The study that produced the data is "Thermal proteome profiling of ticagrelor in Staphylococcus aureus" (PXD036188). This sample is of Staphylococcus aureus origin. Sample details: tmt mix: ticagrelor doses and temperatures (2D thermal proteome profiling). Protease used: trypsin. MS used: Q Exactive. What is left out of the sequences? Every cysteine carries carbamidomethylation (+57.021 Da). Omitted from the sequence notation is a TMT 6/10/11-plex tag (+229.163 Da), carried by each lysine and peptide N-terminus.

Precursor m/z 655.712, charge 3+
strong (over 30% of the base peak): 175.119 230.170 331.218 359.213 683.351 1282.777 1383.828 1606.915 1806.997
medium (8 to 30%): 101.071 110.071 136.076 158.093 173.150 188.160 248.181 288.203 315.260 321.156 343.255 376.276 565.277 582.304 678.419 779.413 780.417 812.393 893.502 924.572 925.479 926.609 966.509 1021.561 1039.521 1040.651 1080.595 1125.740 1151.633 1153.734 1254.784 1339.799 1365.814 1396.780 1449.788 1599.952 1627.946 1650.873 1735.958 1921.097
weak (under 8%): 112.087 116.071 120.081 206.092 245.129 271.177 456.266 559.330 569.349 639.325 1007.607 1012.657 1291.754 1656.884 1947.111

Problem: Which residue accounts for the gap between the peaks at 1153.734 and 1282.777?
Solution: The step is 129.043; glutamate (E) has residue mass 129.043 and matches it.

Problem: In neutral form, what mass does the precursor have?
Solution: 1964.114 Da, found by subtracting 1.00728 from the m/z and multiplying the difference by 3.

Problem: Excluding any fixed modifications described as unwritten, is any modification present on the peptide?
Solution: No, none.

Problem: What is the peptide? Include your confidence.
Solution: EPIKNIETPFYR
Posterior probability: 0.99
Competing matches: -

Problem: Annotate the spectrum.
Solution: 175.119 [y(1)], 582.304 [y(4)], 683.351 [y(5)], 812.393 [y(6)], 925.479 [y(7)], 1039.521 [y(8)], 1396.780 [y(9)], 1606.915 [y(11)], 359.213 [b(1)], 456.266 [b(2)], 569.349 [b(3)], 926.609 [b(4)], 1040.651 [b(5)], 1153.734 [b(6)], 1282.777 [b(7)], 1383.828 [b(8)], 1627.946 [b(10)], 158.093 [y(1)-17], 321.156 [y(2)-17], 565.277 [y(4)-17], 1365.814 [b(8)-18], 331.218 [a(1)], 1012.657 [a(5)], 1125.740 [a(6)], 1254.784 [a(7)], 1599.952 [a(10)], 245.129 [internal PF], 924.572 [internal PIKNIE], 112.087 [immonium R-17], 120.081 [immonium F], 136.076 [immonium Y], 230.170 [cleaved tag]

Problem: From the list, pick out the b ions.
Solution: b1, b2, b3, b4, b5, b6, b7, b8 and b10.